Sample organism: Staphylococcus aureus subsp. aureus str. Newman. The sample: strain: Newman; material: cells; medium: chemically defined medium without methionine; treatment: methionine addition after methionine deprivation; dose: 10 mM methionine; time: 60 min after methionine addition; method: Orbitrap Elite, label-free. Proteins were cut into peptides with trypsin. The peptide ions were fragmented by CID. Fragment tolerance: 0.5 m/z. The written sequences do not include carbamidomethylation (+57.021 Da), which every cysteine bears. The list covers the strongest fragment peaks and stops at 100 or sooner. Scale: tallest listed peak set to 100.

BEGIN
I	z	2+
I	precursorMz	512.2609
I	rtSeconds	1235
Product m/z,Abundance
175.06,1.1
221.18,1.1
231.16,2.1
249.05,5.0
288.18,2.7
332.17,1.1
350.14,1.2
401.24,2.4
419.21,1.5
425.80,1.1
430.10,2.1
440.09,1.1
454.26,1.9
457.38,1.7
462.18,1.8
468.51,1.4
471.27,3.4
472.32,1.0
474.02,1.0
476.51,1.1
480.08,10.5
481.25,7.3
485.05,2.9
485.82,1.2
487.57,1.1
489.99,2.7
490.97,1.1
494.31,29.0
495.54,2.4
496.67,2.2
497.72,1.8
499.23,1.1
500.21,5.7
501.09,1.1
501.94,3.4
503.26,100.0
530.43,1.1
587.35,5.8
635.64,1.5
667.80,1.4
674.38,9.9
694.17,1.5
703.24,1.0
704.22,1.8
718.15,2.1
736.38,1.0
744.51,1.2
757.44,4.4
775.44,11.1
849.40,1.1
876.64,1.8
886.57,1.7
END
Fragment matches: 503.26 -> precursor-H2O++ | 494.31 -> b5+ | 775.44 -> y7+ | 674.38 -> y6+ | 587.35 -> y5+ | 249.05 -> b2+ | 757.44 -> y7-H2O+ | 288.18 -> y2+ | 401.24 -> y3+ | 231.16 -> b2-H2O+
Possible sequences:
1. M[Oxidation]TTSGEIIR | 0.99
Formula: C41H74N12O16S
Calculated monoisotopic mass: 1022.5066 Da
Precursor error: +0.6 ppm
Share of listed intensity explained: 67%
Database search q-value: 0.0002
Organism: Staphylococcus aureus
Residues whose order the peaks leave open: M1-T2, I8-R9